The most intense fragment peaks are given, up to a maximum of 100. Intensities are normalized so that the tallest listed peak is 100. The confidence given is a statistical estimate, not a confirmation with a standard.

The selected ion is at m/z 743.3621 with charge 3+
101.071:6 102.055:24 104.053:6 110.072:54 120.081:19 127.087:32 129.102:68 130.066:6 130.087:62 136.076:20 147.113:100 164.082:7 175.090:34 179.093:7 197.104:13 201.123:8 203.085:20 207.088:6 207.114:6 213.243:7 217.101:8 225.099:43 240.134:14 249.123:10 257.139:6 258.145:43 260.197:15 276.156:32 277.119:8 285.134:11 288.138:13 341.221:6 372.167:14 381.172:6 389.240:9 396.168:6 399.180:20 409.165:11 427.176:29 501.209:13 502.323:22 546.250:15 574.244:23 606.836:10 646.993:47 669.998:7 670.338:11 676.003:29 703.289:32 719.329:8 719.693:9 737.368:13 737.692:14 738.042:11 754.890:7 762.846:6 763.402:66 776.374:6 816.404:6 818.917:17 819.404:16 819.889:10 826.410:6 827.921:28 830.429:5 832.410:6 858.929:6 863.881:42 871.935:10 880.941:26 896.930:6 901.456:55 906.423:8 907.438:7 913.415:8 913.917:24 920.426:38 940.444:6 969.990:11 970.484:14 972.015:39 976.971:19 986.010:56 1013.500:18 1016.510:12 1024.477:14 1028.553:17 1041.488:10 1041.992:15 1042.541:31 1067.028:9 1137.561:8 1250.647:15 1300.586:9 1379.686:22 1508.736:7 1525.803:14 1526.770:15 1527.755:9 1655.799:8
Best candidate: AMSHFEPSEYIRYDLLEK, secure, 99%
Modifications: none; Formula: C101H150N24O31S; Backbone bonds with an ion: 10 of 17; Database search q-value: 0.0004; Organism: Mus musculus
Peak assignments:
147.113 → y1
276.156 → y2
389.240 → y3
502.323 → y4
606.836 → y9++
1525.803 → y12
763.402 → y12++
827.921 → y13++
901.456 → y14++
969.990 → y15++
646.993 → y15+++
1013.500 → y16++
676.003 → y16+++
203.085 → b2
427.176 → b4
574.244 → b5
703.289 → b6
863.881 → b14++
920.426 → b15++
976.971 → b16++
1041.488 → b17++
129.102 → y1-H2O
130.087 → y1-NH3
258.145 → y2-H2O
754.890 → y12-NH3++
818.917 → y13-H2O++
819.404 → y13-NH3++
409.165 → b4-H2O
175.090 → a2
399.180 → a4
546.250 → a5
737.692 → precursor-NH3+++
197.104 → internal SH-CO
207.088 → internal SH-H2O
225.099 → internal SH
249.123 → internal FE-CO
257.139 → internal HF-CO
277.119 → internal FE
285.134 → internal HF
372.167 → internal SHF
501.209 → internal SHFE
102.055 → immonium E
104.053 → immonium M
110.072 → immonium H
120.081 → immonium F
136.076 → immonium Y
970.484 → y15++ isotope
1041.992 → b17++ isotope

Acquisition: The sample was sourced from Mus musculus. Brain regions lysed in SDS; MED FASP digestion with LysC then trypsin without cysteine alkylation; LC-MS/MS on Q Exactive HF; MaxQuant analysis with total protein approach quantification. The sample: strain: C57BL/10J; extract: SDS lysate, MED FASP LysC and trypsin digest. Protein cleavage by trypsin. How were the spectra acquired? On Q Exactive HF, using HCD.